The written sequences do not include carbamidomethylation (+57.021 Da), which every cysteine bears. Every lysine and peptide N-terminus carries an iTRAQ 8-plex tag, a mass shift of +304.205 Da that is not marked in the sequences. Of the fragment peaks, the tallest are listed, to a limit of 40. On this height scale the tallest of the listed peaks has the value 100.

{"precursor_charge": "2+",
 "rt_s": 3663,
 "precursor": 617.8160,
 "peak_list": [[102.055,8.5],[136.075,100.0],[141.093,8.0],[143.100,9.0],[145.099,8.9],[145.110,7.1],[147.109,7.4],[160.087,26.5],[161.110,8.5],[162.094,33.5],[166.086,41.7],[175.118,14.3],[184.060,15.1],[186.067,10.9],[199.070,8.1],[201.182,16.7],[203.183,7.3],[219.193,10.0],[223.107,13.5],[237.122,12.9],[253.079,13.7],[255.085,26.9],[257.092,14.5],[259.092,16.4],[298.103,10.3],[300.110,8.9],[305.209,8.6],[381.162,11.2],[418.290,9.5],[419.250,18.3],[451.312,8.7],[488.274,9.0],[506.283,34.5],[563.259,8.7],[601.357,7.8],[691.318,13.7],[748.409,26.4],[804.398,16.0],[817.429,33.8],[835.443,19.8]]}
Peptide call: NSLESYAF [very strong, 99%]
Modified residues: only the fixed ones | Molecular formula: C49[13C]7H83N12[15N]O18 | Bonds covered: 6 of 7 | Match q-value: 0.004 | Taxon: Homo sapiens | Observed mass: 1233.617 Da | Termini: one end was not made by the enzyme | Residues the ladder does not order: L3-E4
Labelled peaks: 166.086 [y1]; 237.122 [y2]; 419.250 [b1]; 506.283 [b2]; 748.409 [b4]; 835.443 [b5]; 488.274 [b2-H2O]; 601.357 [b3-H2O]; 817.429 [b5-H2O]; 102.055 [Imm-E]; 136.075 [Imm-Y]; 305.209 [cleaved tag]

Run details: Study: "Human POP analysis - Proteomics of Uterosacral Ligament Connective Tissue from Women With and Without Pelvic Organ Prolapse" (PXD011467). Sample organism: Homo sapiens. The sample: material: uterosacral ligament connective tissue. Digestion enzyme: trypsin. For these measurements the instrument was Q Exactive.